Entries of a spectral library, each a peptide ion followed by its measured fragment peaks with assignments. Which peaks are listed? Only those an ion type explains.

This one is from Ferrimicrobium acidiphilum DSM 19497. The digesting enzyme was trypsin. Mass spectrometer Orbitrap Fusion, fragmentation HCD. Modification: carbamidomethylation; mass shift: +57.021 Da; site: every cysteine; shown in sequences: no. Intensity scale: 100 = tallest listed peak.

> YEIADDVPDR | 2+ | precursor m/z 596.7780
136.075;42 <imm(Y)>
175.121;25 <y(1)>
265.118;58 <a(2)>
293.113;60 <b(2)>
486.269;36 <y(4)>
716.327;49 <y(6)>
787.362;78 <y(7)>
900.450;100 <y(8)>
Estimated probability: 99%

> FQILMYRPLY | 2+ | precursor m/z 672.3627
120.081;55 <imm(F)>
136.076;2 <imm(Y)>
183.150;3 <int. PL-CO>
199.180;2 <int. IL-CO>
211.144;6 <int. PL>
227.175;4 <int. IL>
248.140;5 <a(2)>
259.108;18 <b(2)-NH3>
276.135;97 <b(2)>
320.171;3 <int. YR>
372.190;3 <b(3)-NH3>
389.219;27 <b(3)>
392.219;7 <y(3)>
451.215;3 <int. MYR>
474.310;2 <a(4)>
502.307;4 <b(4)>
531.299;3 <y(4)-NH3>
548.321;9 <y(4)>
564.300;5 <int. LMYR>
711.384;32 <y(5)>
842.425;60 <y(6)>
952.502;4 <b(7)>
955.508;91 <y(7)>
1068.593;100 <y(8)>
1179.622;9 <y(9)-NH3>
Estimated probability: 99%

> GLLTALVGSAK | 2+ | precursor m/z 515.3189
143.118;40 <a(2)>
147.113;4 <y(1)>
171.113;31 <b(2)>
187.144;7 <int. LT-CO>
215.139;12 <int. LT>
284.197;14 <b(3)>
305.182;8 <y(3)>
362.202;17 <y(4)>
385.244;9 <b(4)>
421.265;9 <y(9)-H2O++>
430.270;5 <y(9)++>
438.269;8 <b(5)-H2O>
461.273;18 <y(5)>
506.316;26 <parent-H2O++>
574.358;34 <y(6)>
645.395;75 <y(7)>
746.443;100 <y(8)>
859.526;43 <y(9)>
Estimated probability: 99%

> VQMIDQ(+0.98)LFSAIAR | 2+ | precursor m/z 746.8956
211.108;9 <b(2)-NH3>
228.135;56 <b(2)>
359.175;22 <b(3)>
430.278;6 <y(4)>
517.310;14 <y(5)>
664.380;33 <y(6)>
688.358;13 <y(12)-H2O++>
777.460;20 <y(7)>
906.510;25 <y(8)>
1021.534;81 <y(9)>
1134.620;59 <y(10)>
1265.662;100 <y(11)>
Estimated probability: 99%

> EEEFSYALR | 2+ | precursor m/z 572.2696
120.081;22 <imm(F)>
136.076;8 <imm(Y)>
175.119;7 <y(1)>
231.098;19 <a(2)>
241.083;32 <b(2)-H2O>
259.092;15 <b(2)>
277.116;6 <int. EF>
288.204;12 <y(2)>
359.241;31 <y(3)>
370.127;21 <b(3)-H2O>
522.305;38 <y(4)>
609.339;100 <y(5)>
756.405;49 <y(6)>
867.437;11 <y(7)-H2O>
885.448;61 <y(7)>
Estimated probability: 99%